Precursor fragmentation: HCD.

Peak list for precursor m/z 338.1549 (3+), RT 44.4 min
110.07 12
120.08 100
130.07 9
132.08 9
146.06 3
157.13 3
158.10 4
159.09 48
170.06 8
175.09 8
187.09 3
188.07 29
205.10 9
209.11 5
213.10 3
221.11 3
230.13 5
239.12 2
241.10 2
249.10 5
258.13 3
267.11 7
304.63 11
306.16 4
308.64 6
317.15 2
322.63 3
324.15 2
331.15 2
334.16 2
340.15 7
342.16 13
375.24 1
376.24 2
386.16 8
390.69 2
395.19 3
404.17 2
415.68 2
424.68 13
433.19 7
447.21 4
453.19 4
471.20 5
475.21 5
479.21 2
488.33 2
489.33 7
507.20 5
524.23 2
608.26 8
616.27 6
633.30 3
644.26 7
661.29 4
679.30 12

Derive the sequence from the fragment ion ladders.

The precursor m/z of 338.1549 at charge 3+ translates to a neutral mass of 1011.443 Da.

y series, read from the C-terminus, beginning at water plus a proton (19.018):
y1 205.10: +186.08 = W
y2 342.16: +137.06 = H
y3 471.20: +129.04 = E
y4 608.26: +137.06 = H
y5 679.30: +71.04 = A
The last y ion falls 333.15 short of MH+, which corresponds to a gap that may be F + W (this step gives no order)

Putting the steps together: [gap 333.15]AHEHW. This is not a full sequence.

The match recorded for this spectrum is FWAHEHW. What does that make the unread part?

Gap 333.15 -> FW (333.148)
The whole peptide comes to 1011.435 Da, against 1011.443 measured.

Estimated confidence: 99%
Interpreted peaks: 110.07 (imm H); 120.08 (imm F); 159.09 (imm W); 187.09 (y1-H2O); 205.10 (y1); 209.11 (internal-AH); 230.13 (internal-WA-CO); 239.12 (internal-HE-CO); 249.10 (internal-HE-H2O); 258.13 (internal-WA); 267.11 (internal-HE); 304.63 (y4²⁺); 306.16 (a2); 324.15 (y2-H2O); 331.15 (y5-H2O²⁺); 334.16 (b2); 340.15 (y5²⁺); 342.16 (y2); 386.16 (internal-HEH-H2O); 395.19 (internal-WAH); 404.17 (internal-HEH); 433.19 (y6²⁺); 453.19 (y3-H2O); 471.20 (y3); 475.21 (internal-AHEH); 524.23 (internal-WAHE); 608.26 (y4); 661.29 (y5-H2O); 679.30 (y5)